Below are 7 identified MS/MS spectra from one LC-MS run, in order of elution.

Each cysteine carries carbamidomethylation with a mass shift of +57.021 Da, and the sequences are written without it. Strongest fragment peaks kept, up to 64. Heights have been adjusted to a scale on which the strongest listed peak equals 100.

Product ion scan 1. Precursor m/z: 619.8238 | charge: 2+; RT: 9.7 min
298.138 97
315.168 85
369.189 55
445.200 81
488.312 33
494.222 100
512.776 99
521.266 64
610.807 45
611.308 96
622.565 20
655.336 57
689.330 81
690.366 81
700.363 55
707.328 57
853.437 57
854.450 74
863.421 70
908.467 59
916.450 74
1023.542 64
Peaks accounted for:
298.138,b3-NH3+
315.168,b3+
445.200,SDKN internal
488.312,y4+
494.222,YSDK internal
610.807,prec-H2O++
611.308,prec-NH3++
690.366,y6+
853.437,y7+
1023.542,y9+
Interpretation: QSVAYSDKNVK
Confidence: 99%
Alternative assignments: n/a
Modifications: none; Formula: C53H87N15O19; Intensity explained: 49%; Precursor neutral mass: 1237.633 Da; Order not shown by the fragments: Q1-S2, S6-D7, K8-K11

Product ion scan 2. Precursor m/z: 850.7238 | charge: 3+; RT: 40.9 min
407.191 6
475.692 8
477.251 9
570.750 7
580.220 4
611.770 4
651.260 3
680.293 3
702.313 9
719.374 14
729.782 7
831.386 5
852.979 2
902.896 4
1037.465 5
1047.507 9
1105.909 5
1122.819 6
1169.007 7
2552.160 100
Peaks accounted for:
407.191,b3+
477.251,y4+
611.770,b10-NH3++
651.260,b5+
719.374,y6+
1037.465,b17++
1047.507,y9+
Interpretation: DKYEDHHNVTYTQEAIEACVK
Confidence: 90%
Alternative assignments: n/a
Modifications: only the fixed ones; Formula: C109H164N30O39S; Intensity explained: 23%; Precursor neutral mass: 2549.150 Da; Order not shown by the fragments: D1-Y3, E4-D5, H6-T12, Q13-A15, I16-E17, A18-K21

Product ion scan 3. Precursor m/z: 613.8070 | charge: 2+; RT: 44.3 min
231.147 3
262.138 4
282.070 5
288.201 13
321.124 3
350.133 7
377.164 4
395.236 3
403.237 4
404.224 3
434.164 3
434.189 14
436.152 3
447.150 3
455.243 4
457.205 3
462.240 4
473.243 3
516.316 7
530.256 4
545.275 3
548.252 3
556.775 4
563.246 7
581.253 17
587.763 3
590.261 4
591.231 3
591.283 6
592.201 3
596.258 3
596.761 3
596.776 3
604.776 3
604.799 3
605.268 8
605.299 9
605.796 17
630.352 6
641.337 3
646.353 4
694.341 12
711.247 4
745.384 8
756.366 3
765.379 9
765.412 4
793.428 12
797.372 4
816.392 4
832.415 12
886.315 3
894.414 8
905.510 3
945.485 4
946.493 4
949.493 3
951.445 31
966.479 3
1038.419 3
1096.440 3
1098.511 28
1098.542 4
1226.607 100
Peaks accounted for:
262.138,y2+
377.164,y3+
434.189,y4+
462.240,b4+
563.246,y5-H2O+
581.253,y5+
604.799,prec-H2O++
605.299,prec-NH3++
646.353,b6+
694.341,y6+
765.379,y7+
793.428,b7+
894.414,y8+
951.445,y9+
1098.511,y10+
1226.607,prec+
Interpretation: KFGEAIFGDDK
Confidence: 99%
Alternative assignments: n/a
Modifications: none; Formula: C56H83N13O18; Intensity explained: 55%; Precursor neutral mass: 1225.599 Da; Order not shown by the fragments: D10-K11

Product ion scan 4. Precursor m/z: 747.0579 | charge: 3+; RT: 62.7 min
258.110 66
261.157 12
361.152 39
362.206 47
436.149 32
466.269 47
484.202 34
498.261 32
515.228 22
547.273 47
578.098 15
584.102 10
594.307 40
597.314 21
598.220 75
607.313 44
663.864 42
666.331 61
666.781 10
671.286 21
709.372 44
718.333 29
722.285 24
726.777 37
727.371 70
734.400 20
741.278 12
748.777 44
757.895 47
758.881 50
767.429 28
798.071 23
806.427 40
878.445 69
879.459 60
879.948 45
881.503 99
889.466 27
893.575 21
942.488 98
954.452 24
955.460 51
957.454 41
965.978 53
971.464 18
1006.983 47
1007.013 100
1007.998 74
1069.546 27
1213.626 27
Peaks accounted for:
466.269,b4-H2O+
498.261,y8++
607.313,y10++
663.864,y11++
806.427,y14++
878.445,y16++
942.488,y17++
1007.013,y18++
1213.626,y10+
Interpretation: LIEQGSVGEIFADPKHELTR
Confidence: 90%
Alternative assignments: n/a
Modifications: none; Formula: C99H159N27O32; Intensity explained: 24%; Precursor neutral mass: 2238.152 Da; Order not shown by the fragments: G5-S6, V7-E9, F11-A12, D13-R20

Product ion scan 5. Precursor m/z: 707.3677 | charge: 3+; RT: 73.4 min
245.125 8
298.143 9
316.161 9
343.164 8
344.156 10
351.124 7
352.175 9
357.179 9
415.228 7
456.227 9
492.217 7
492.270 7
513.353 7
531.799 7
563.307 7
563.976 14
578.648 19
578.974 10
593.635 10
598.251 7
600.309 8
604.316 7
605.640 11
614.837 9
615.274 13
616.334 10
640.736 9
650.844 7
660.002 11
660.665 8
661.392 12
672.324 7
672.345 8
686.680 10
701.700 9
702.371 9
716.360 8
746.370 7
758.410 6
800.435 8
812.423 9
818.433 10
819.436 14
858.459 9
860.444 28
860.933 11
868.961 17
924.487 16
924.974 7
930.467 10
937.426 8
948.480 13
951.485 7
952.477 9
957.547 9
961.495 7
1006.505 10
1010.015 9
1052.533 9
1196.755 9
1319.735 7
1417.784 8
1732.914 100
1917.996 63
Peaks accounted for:
357.179,VQE internal
615.274,b6-NH3+
650.844,y12-H2O++
661.392,y6+
701.700,prec-NH3+++
818.433,y15++
860.444,y8-NH3+
930.467,b9+
1010.015,y19++
1732.914,y16+
1917.996,y18+
Interpretation: TTANPFAVQEIADTLKGTDK
Confidence: 90%
Alternative assignments: n/a
Modifications: none; Formula: C92H150N24O33; Intensity explained: 36%; Precursor neutral mass: 2119.081 Da; Order not shown by the fragments: A3-N4, F6-Q9, E10-T14, L15-K20

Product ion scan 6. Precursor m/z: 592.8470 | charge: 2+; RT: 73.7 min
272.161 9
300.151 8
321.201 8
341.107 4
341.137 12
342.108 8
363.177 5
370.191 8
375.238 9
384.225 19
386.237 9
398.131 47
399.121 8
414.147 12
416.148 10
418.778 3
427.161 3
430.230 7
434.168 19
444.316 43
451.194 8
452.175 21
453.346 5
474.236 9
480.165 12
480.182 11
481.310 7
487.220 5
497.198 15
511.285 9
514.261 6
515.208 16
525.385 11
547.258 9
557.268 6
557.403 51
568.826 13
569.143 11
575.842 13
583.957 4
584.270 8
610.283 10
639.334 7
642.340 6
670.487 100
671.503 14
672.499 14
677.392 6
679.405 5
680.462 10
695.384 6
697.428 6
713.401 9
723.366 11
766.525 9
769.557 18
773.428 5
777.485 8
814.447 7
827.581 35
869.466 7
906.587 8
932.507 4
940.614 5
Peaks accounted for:
341.107,b3-H2O+
384.225,NGVL internal
398.131,b4-H2O+
399.121,b4-NH3+
416.148,b4+
444.316,y4+
453.346,LILL internal
497.198,b5-H2O+
515.208,b5+
557.403,y5+
610.283,b6-H2O+
670.487,y6+
723.366,b7-H2O+
769.557,y7+
940.614,y9+
Interpretation: EDNGVLILLAK
Confidence: 95%
Alternative assignments: n/a
Modifications: none; Formula: C53H93N13O17; Intensity explained: 45%; Precursor neutral mass: 1183.679 Da; Order not shown by the fragments: E1-D2, N3-G4, L8-K11

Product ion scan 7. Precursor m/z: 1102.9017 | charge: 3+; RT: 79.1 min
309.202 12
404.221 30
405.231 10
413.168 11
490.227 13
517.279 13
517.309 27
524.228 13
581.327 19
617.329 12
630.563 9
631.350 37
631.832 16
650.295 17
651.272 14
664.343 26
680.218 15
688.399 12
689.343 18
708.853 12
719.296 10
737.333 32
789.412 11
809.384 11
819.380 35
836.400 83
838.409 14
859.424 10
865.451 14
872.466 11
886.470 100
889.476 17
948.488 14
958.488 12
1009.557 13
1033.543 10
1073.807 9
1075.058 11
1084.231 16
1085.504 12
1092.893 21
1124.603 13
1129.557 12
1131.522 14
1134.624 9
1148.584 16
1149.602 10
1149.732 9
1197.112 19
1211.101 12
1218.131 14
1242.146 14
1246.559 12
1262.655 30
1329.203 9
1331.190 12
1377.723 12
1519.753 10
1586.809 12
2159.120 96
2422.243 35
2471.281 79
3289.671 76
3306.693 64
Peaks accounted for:
404.221,y3+
490.227,NLDF internal
517.279,y9++
517.309,y4+
631.350,y5+
650.295,b6+
737.333,b7+
789.412,y7+
819.380,b8-NH3+
836.400,b8+
886.470,y8+
1033.543,y9+
1131.522,y10-NH3+
1148.584,y10+
1329.203,y24++
2159.120,b20+
2471.281,y22+
3306.693,prec+
Interpretation: MQGYGLSVPQVQQTILTSNLDFPTGNIQTR
Confidence: 90%
Alternative assignments: n/a
Modifications: none; Formula: C144H232N40O47S; Intensity explained: 49%; Precursor neutral mass: 3305.683 Da; Order not shown by the fragments: M1-L6, P9-L20, T24-G25, Q28-R30

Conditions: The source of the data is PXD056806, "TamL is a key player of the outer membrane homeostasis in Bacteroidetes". Source species: Flavobacterium johnsoniae. Enzyme used for proteolysis: trypsin. MS instrument: timsTOF Pro.